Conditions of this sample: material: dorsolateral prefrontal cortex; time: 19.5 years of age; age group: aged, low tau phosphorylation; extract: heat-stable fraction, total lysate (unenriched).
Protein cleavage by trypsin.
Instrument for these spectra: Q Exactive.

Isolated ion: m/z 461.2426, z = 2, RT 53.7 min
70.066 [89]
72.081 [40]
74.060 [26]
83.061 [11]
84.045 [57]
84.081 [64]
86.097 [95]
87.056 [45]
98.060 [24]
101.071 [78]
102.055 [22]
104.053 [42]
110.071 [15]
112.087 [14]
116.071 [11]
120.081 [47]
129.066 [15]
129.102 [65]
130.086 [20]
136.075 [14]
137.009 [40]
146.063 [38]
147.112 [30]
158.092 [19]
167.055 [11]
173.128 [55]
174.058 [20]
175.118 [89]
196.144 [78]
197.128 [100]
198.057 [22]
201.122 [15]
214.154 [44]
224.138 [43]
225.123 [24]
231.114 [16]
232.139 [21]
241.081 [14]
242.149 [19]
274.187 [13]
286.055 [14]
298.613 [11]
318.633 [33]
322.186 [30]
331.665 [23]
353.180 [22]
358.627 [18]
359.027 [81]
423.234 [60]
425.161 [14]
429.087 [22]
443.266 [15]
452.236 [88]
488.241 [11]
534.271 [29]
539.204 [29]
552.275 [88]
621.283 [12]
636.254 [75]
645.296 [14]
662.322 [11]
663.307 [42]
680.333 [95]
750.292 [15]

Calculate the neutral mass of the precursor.
920.471 Da, where the mass equals 2 times (m/z − 1.00728).

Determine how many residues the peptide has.
Number of residues: 7.

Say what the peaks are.
y1 175.118, y2 322.186, y3 423.234, y4 552.275, y5 680.333, b2 242.149, y1-NH3 158.092, y5-H2O 662.322, y5-NH3 663.307, y5-H2O^2+ 331.665, b2-H2O 224.138, b2-NH3 225.123, b3-NH3 353.180, a1 101.071, a2 214.154, parent-H2O^2+ 452.236, T immonium 74.060, E-H2O immonium 84.045, L/I immonium 86.097, E immonium 102.055, R-NH3 immonium 112.087, F immonium 120.081

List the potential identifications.
1. QLQETFR	very high

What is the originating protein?
NADH dehydrogenase [ubiquinone] flavoprotein 3, mitochondrial isoform a (NDUFV3, H9FUU3, Macaca mulatta), residues 267 to 273 (shared; other genes: 1).